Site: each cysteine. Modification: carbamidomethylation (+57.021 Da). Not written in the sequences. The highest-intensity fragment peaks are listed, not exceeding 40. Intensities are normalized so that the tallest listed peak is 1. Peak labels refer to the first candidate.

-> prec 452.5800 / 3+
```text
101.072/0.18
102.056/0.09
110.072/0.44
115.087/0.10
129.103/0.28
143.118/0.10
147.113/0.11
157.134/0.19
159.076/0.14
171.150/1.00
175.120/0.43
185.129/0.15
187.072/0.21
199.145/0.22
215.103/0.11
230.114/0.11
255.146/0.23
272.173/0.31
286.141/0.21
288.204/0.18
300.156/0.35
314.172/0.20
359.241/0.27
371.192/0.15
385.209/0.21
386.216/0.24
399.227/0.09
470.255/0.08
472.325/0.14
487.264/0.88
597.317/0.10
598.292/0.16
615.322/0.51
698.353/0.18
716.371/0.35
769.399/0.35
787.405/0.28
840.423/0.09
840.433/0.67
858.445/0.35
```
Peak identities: y1 +R (175.12), y2 +P (272.17), y3 +N (386.22), y4 +T (487.26), y5 +Q (615.32), y6 +T (716.37), y7 +A (787.41), y8 +A (858.45), b2 +VV (199.15), b3 +D (314.17), b4 +A (385.21), y2-NH3 (255.15), y5-H2O (597.32), y5-NH3 (598.29), y6-H2O (698.35), y7-H2O (769.40), y8-H2O (840.43), a2 (171.15), AI-CO internal (157.13), DA-CO internal (159.08), AI internal (185.13), DA internal (187.07), VD internal (215.10), TQ internal (230.11), VDA internal (286.14), DAI internal (300.16), DAIA internal (371.19), VDAI internal (399.23), Q immonium (101.07)
Top candidate: VVDAIAATQTNPR
Match confidence: almost certain, 99%
Share of listed intensity explained: 82%
Bond coverage: 11 of 12
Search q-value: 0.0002
Protein's organism: Streptomyces rimosus
Precursor neutral mass: 1354.718 Da
Residues whose order the peaks leave open: none

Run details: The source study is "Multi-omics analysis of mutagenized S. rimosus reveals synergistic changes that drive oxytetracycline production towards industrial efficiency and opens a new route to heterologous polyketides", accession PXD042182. The sample material stems from Streptomyces rimosus subsp. rimosus. Sample details: material: cells. For digestion, trypsin was used. Instrument for these spectra: Q Exactive HF. Note that fragments of known charge are reported as if singly charged.